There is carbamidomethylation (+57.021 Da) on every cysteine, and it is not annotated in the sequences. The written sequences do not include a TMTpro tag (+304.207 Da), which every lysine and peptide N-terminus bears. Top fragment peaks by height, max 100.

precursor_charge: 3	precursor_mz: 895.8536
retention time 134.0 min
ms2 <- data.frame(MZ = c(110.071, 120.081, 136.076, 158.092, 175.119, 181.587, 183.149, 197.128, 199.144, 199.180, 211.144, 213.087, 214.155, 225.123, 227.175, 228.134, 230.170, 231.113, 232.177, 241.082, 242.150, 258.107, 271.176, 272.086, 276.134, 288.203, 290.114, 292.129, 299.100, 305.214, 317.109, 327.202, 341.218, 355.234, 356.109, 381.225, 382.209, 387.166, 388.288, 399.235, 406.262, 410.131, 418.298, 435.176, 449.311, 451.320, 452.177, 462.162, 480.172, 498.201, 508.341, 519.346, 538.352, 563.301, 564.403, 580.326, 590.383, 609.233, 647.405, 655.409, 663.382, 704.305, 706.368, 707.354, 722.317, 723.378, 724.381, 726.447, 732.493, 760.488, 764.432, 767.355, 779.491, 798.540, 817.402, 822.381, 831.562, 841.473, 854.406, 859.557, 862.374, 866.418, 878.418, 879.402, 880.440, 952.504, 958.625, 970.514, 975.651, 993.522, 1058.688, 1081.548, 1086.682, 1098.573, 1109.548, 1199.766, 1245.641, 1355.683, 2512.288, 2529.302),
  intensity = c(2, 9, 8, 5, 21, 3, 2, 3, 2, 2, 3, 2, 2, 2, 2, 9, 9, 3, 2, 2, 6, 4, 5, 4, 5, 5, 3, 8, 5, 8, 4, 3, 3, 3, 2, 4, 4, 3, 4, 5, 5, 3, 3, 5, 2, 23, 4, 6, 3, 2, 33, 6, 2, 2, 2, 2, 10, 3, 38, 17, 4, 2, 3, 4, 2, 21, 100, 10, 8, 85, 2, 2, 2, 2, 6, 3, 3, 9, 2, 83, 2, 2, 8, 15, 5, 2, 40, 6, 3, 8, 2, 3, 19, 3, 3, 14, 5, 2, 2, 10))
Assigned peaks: 451.320 is y1; 508.341 is y2; 655.409 is y3; 726.447 is y4; 841.473 is y5; 970.514 is y6; 1098.573 is y7; 1245.641 is y8; 406.262 is b1; 519.346 is b2; 590.383 is b3; 647.405 is b4; 760.488 is b5; 859.557 is b6; 958.625 is b7; 1086.682 is b8; 1199.766 is b9; 952.504 is y6-H2O; 1081.548 is y7-NH3; 1355.683 is y9-H2O; 732.493 is a5; 831.562 is a6; 1058.688 is a8; 199.144 is int VV; 199.180 is int LL-CO; 214.155 is int QL-CO; 227.175 is int LL; 228.134 is int VQ; 242.150 is int QL; 258.107 is int QE; 276.134 is int QF; 327.202 is int VVQ; 341.218 is int VQL; 355.234 is int QLL; 120.081 is imm. F; 305.214 is whole tag
Top hit: TLAGLVVQLLQFQEDAFGK
P(correct): 0.99
Other possibilities: none
Mods: only the fixed ones | Precursor mass error: -0.3 ppm | Intensity explained: 56% | Bonds covered: 17 of 18 | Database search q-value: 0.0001 | Protein match: SWI/SNF complex subunit SMARCC1 (Smarcc1, P97496) | Protein positions: 75-93 | Species: Mus musculus | Measured neutral mass: 2684.539 Da | Order not fixed by the main ion series: L10-Q11

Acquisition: Source species: Mus musculus. Sample details: material: chondrocytes; extract: total protein (unenriched); fraction: 08. Digested with trypsin. The spectra were recorded on Orbitrap Fusion Lumos.